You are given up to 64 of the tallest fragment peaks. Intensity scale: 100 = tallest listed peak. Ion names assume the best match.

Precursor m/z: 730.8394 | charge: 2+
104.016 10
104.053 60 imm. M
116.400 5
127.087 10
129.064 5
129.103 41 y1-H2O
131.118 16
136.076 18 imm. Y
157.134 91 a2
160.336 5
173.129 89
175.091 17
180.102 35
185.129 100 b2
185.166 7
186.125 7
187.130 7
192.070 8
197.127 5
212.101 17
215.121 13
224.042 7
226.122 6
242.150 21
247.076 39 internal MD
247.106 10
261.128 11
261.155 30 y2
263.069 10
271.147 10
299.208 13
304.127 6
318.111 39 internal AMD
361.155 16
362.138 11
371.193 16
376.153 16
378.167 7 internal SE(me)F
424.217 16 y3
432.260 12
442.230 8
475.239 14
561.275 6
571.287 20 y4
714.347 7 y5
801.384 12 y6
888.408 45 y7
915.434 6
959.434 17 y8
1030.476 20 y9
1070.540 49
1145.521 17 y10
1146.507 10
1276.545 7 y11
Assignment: LAMDAASSE(me)FYNK
Confidence: 90%
PTMs: methylation on E9; Chemical formula: C64H97N15O22S; Precursor error: -0.7 ppm; Share of listed intensity explained: 53%; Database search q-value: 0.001; Organism: Bacillus subtilis; Residues the ladder does not order: L1-A2, N12-K13

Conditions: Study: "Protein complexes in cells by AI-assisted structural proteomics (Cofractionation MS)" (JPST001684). Organism: Bacillus subtilis subsp. subtilis str. 168. Cleavage enzyme: trypsin. Acquisition was done on Q Exactive.